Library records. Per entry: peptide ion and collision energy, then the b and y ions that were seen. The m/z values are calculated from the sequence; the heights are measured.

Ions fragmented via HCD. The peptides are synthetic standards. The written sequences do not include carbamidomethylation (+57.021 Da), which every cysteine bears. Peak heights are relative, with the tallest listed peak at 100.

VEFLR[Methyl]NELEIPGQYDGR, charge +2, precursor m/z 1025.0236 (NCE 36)
-----
175.119:9.0 "y(1)"
229.118:23.0 "b(2)"
232.140:100.0 "y(2)"
347.167:2.0 "y(3)"
376.187:19.0 "b(3)"
489.271:2.0 "b(4)"
510.231:2.0 "y(4)"
572.803:2.0 "b(9)++"
659.388:3.0 "b(5)"
695.311:2.0 "y(6)"
792.363:60.0 "y(7)"
902.473:12.0 "b(7)"
905.448:28.0 "y(8)"
910.968:26.0 "y(15)++"
1015.557:2.0 "b(8)"
1034.490:12.0 "y(9)"
1144.600:52.0 "b(9)"
1147.574:19.0 "y(10)"
1257.684:24.0 "b(10)"
1276.617:6.0 "y(11)"
1390.660:18.0 "y(12)"
1411.758:2.0 "b(12)"
1539.817:2.0 "b(13)"
1817.907:15.0 "b(15)"
-----

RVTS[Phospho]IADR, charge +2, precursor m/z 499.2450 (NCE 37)
-----
175.119:100.0 "y(1)"
256.177:4.0 "b(2)"
290.146:6.0 "y(2)"
319.157:2.0 "b(5)++"
357.224:4.0 "b(3)"
361.183:5.0 "y(3)"
474.267:8.0 "y(4)"
637.307:4.0 "b(5)"
-----

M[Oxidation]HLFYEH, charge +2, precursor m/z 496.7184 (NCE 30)
-----
156.077:100.0 "y(1)"
285.102:38.0 "b(2)"
398.186:33.0 "b(3)"
423.201:21.0 "y(6)++"
448.183:21.0 "y(3)"
545.254:12.0 "b(4)"
595.251:31.0 "y(4)"
708.317:52.0 "b(5)"
837.360:13.0 "b(6)"
845.394:12.0 "y(6)"
-----

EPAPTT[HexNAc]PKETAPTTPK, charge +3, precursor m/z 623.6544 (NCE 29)
-----
147.113:6.0 "y(1)"
227.103:13.0 "b(2)"
244.166:100.0 "y(2)"
272.160:16.0 "y(5)++"
298.140:4.0 "b(3)"
307.679:1.0 "y(6)++"
345.213:14.0 "y(3)"
446.261:4.0 "y(4)"
535.298:16.0 "y(10)++"
543.314:47.0 "y(5)"
614.351:9.0 "y(6)"
687.362:1.0 "y(11)++"
715.398:9.0 "y(7)"
786.412:36.0 "y(13)++"
821.930:13.0 "y(14)++"
844.441:9.0 "y(8)"
972.536:2.0 "y(9)"
1069.589:40.0 "y(10)"
-----

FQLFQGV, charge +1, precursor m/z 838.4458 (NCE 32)
-----
118.086:3.0 "y(1)"
276.134:100.0 "b(2)"
303.166:8.0 "y(3)"
389.218:53.0 "b(3)"
450.235:4.0 "y(4)"
536.287:6.0 "b(4)"
563.319:1.0 "y(5)"
664.345:1.0 "b(5)"
721.367:1.0 "b(6)"
-----

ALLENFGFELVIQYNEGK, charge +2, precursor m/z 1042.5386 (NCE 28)
-----
147.113:25.0 "y(1)"
185.128:18.0 "b(2)"
204.134:17.0 "y(2)"
298.213:38.0 "b(3)"
427.255:26.0 "b(4)"
447.220:34.0 "y(4)"
541.298:57.0 "b(5)"
610.283:57.0 "y(5)"
688.366:35.0 "b(6)"
738.342:77.0 "y(6)"
745.388:5.0 "b(7)"
829.415:6.0 "y(14)++"
851.426:100.0 "y(7)"
892.456:9.0 "b(8)"
950.494:66.0 "y(8)"
1021.499:10.0 "b(9)"
1063.578:43.0 "y(9)"
1134.583:8.0 "b(10)"
1192.621:57.0 "y(10)"
1233.651:9.0 "b(11)"
1339.689:25.0 "y(11)"
1396.711:100.0 "y(12)"
1543.779:24.0 "y(13)"
1657.822:19.0 "y(14)"
-----

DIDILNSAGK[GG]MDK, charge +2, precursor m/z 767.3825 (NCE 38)
-----
147.113:5.0 "y(1)"
229.118:57.0 "b(2)"
262.140:6.0 "y(2)"
344.145:100.0 "b(3)"
393.180:13.0 "y(3)"
457.229:12.0 "b(4)"
635.318:9.0 "y(4)"
692.340:24.0 "y(5)"
763.377:17.0 "y(6)"
850.409:25.0 "y(7)"
964.452:33.0 "y(8)"
1077.536:25.0 "y(9)"
1190.620:3.0 "y(10)"
1305.647:4.0 "y(11)"
-----

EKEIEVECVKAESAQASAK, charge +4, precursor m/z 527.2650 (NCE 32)
-----
147.113:30.0 "y(1)"
218.150:21.0 "y(2)"
252.642:6.0 "y(5)++"
258.145:13.0 "b(2)"
288.161:4.0 "y(6)++"
305.182:35.0 "y(3)"
376.219:77.0 "y(4)"
387.187:21.0 "b(3)"
429.216:3.0 "b(7)++"
493.249:3.0 "y(14)+++"
495.764:24.0 "y(10)++"
500.271:12.0 "b(4)"
504.278:52.0 "y(5)"
545.299:21.0 "y(11)++"
575.315:18.0 "y(6)"
622.813:3.0 "b(10)++"
625.314:100.0 "y(12)++"
629.314:45.0 "b(5)"
630.303:14.0 "b(17)+++"
662.347:23.0 "y(7)"
689.835:76.0 "y(13)++"
722.853:8.0 "b(12)++"
728.383:21.0 "b(6)"
739.369:34.0 "y(14)++"
766.369:4.0 "b(13)++"
791.389:18.0 "y(8)"
801.888:6.0 "b(14)++"
803.891:4.0 "y(15)++"
857.425:8.0 "b(7)"
860.433:3.0 "y(16)++"
862.427:40.0 "y(9)"
990.521:19.0 "y(10)"
1017.456:4.0 "b(8)"
1089.590:3.0 "y(11)"
1116.524:7.0 "b(9)"
-----

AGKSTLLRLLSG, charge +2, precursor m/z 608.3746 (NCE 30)
-----
129.066:3.0 "b(2)"
163.071:10.0 "y(2)"
257.161:19.0 "b(3)"
276.155:3.0 "y(3)"
344.193:23.0 "b(4)"
414.259:11.0 "b(8)++"
445.241:7.0 "b(5)"
470.801:21.0 "b(9)++"
527.343:44.0 "b(10)++"
544.345:33.0 "y(10)++"
545.341:16.0 "y(5)"
558.325:9.0 "b(6)"
570.859:15.0 "b(11)++"
572.856:16.0 "y(11)++"
658.425:27.0 "y(6)"
671.409:5.0 "b(7)"
771.509:26.0 "y(7)"
827.510:6.0 "b(8)"
872.556:43.0 "y(8)"
940.594:5.0 "b(9)"
959.588:100.0 "y(9)"
1053.678:5.0 "b(10)"
1087.683:1.0 "y(10)"
-----

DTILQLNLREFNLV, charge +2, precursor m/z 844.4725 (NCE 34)
-----
118.086:3.9 "y(1)"
217.082:49.0 "b(2)"
231.170:29.4 "y(2)"
330.166:100.0 "b(3)"
345.213:3.9 "y(3)"
443.250:43.1 "b(4)"
534.314:3.9 "b(9)++"
571.309:15.7 "b(5)"
598.835:5.9 "b(10)++"
684.393:9.8 "b(6)"
777.425:31.4 "y(6)"
785.933:2.0 "b(13)++"
798.436:2.0 "b(7)"
890.509:17.7 "y(7)"
911.520:3.9 "b(8)"
1004.552:51.0 "y(8)"
1067.621:9.8 "b(9)"
1117.636:58.8 "y(9)"
1196.663:9.8 "b(10)"
1245.695:49.0 "y(10)"
1343.732:7.8 "b(11)"
1358.779:13.7 "y(11)"
-----

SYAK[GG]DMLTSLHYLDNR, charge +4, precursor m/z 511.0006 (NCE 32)
-----
175.119:10.0 "y(1)"
251.103:34.0 "b(2)"
273.137:5.0 "y(6)+++"
289.162:100.0 "y(2)"
322.140:7.0 "b(3)"
404.189:15.0 "y(3)"
409.201:54.0 "y(6)++"
465.743:17.0 "y(7)++"
509.259:30.0 "y(8)++"
517.273:33.0 "y(4)"
556.258:3.0 "b(9)++"
559.783:97.0 "y(9)++"
564.278:11.0 "b(4)"
573.954:4.0 "y(13)+++"
597.633:11.0 "y(14)+++"
616.325:41.0 "y(10)++"
679.305:8.0 "b(5)"
680.336:85.0 "y(5)"
681.330:33.0 "b(11)++"
681.845:16.0 "y(11)++"
739.359:32.0 "y(12)++"
810.345:14.0 "b(6)"
817.395:51.0 "y(6)"
819.403:5.0 "b(13)++"
930.479:11.0 "y(7)"
1017.511:15.0 "y(8)"
1118.559:11.0 "y(9)"
-----

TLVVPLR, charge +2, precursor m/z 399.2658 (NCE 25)
-----
175.119:3.0 "y(1)"
215.139:33.0 "b(2)"
314.207:8.0 "b(3)"
385.256:23.0 "y(3)"
484.324:30.0 "y(4)"
583.393:100.0 "y(5)"
696.477:2.0 "y(6)"
-----

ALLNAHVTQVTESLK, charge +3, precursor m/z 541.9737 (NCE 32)
-----
147.113:22.0 "y(1)"
185.128:42.0 "b(2)"
260.197:7.0 "y(2)"
298.213:3.0 "b(3)"
347.229:13.0 "y(3)"
476.271:7.0 "y(4)"
571.314:30.0 "y(10)++"
577.319:23.0 "y(5)"
606.833:17.0 "y(11)++"
663.854:32.0 "y(12)++"
676.388:12.0 "y(6)"
720.396:100.0 "y(13)++"
776.938:9.0 "y(14)++"
804.446:9.0 "y(7)"
905.494:33.0 "y(8)"
1004.562:25.0 "y(9)"
1141.621:4.0 "y(10)"
-----